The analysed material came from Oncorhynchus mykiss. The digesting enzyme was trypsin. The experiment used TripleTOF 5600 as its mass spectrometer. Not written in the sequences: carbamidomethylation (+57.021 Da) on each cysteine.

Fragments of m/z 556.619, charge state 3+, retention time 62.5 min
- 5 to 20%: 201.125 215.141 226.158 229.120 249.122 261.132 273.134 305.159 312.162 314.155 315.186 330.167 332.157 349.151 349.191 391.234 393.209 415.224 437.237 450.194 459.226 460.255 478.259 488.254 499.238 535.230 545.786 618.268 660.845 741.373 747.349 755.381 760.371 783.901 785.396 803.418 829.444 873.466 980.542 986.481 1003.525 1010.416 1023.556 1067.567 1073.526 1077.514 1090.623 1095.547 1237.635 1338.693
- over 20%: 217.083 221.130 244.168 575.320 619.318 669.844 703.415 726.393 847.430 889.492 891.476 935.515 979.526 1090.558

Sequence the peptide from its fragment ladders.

For precursor m/z 556.619 and charge 3+: neutral mass 1666.835 Da.

y ions in order from the C-terminus, measured from water plus a proton (19.018):
y2 244.168: +225.150 = possibly K + P (order not shown)
y3 391.234: +147.066 = F
y4 478.259: +87.025 = S
y5 575.320: +97.061 = P
y6 703.415: +128.095 = K
y7 889.492: +186.077 = W
y8 1003.525: +114.033 = N
y9 1090.558: +87.033 = S
y10 1237.635: +147.077 = F
y11 1338.693: +101.058 = T
Intact peptide (MH+) less the final y ion: 329.15 = unidentified residues

b ladder, read from the N-terminal end, beginning with a proton (1.007):
b2 217.083: +216.076 = possibly D + T, or E + S (order not shown)
b3 330.167: +113.084 = L/I

That gives [gap 216.076]LTFSNWKPSF[gap 225.150]; these steps do not settle the rest. L stands for leucine or isoleucine, which have the same mass.

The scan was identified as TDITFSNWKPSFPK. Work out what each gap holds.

216.076 = TD (calculated 216.075)
225.150 = PK (calculated 225.148)
The whole peptide comes to 1666.836 Da, against 1666.835 measured.

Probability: 0.99
Peak annotations:
ion	m/z
internal DI-CO	201.125
b2	217.083
internal TF-CO	221.130
internal DI	229.120
y2	244.168
internal TF	249.122
b3	330.167
internal PSF	332.157
internal FSN	349.151
y3	391.234
y4-H2O	460.255
y4	478.259
internal FSNW	535.230
y9++	545.786
y5	575.320
y10++	619.318
y11-H2O++	660.845
y11++	669.844
y6	703.415
y12++	726.393
y13++	783.901
y7	889.492
y8	1003.525
y9-NH3	1073.526
y9	1090.558
y10	1237.635
y11	1338.693